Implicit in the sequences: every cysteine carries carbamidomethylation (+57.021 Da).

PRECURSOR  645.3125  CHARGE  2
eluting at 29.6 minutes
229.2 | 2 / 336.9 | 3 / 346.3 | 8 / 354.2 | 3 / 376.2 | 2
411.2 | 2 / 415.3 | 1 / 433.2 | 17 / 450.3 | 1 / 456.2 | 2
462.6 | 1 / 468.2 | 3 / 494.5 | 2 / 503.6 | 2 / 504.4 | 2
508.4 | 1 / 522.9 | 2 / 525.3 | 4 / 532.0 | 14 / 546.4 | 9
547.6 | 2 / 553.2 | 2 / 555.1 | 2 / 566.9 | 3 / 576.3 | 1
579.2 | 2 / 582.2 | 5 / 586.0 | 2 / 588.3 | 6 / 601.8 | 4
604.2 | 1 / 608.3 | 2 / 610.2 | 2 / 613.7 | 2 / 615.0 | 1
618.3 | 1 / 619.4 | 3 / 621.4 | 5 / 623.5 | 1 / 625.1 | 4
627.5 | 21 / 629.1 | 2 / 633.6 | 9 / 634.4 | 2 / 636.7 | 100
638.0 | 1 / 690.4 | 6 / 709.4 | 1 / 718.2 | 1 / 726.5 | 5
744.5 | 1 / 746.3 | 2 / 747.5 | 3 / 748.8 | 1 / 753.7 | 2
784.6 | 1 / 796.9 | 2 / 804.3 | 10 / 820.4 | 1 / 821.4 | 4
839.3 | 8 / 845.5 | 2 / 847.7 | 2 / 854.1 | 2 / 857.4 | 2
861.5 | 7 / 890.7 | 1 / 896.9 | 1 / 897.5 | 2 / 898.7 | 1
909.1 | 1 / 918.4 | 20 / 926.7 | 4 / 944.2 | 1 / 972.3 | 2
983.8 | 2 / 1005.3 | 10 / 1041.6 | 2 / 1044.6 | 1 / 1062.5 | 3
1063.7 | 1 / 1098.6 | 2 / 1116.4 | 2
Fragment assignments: y4 at 346.3, y5 at 433.2, y6 at 546.4, y7 at 633.6, y8 at 690.4, y9 at 747.5, y10 at 804.3, y11 at 861.5, y12 at 918.4, y13 at 1005.3, y14 at 1062.5, y14 2+ at 532.0, b12 at 857.4, b5-H2O at 354.2, b6-H2O at 411.2, b7-H2O at 468.2, b8-H2O at 525.3, b9-H2O at 582.2, b11-H2O at 726.5, b12-H2O at 839.3, prec-H2O 2+ at 636.7, y7 isotope at 634.4
Putative IDs: {"GGLGSGGGGGSISGGGR": "very high"}
Mods: none; Formula: C49H84N20O21; Calculated monoisotopic mass: 1288.6120 Da; Share of listed intensity explained: 64%; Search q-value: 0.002; Taxon: Nephila pilipes; Cleavage: one end was not made by the enzyme

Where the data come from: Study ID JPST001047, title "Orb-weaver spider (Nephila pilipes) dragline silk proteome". Organism(s): Nephila pilipes. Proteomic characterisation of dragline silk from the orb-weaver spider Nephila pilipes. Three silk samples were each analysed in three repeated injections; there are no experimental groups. Recorded for this sample: material: dragline silk. The protein sample was treated with trypsin for digestion. The instrument used was LTQ Orbitrap. The fragment scans are low resolution (about ±0.5 m/z).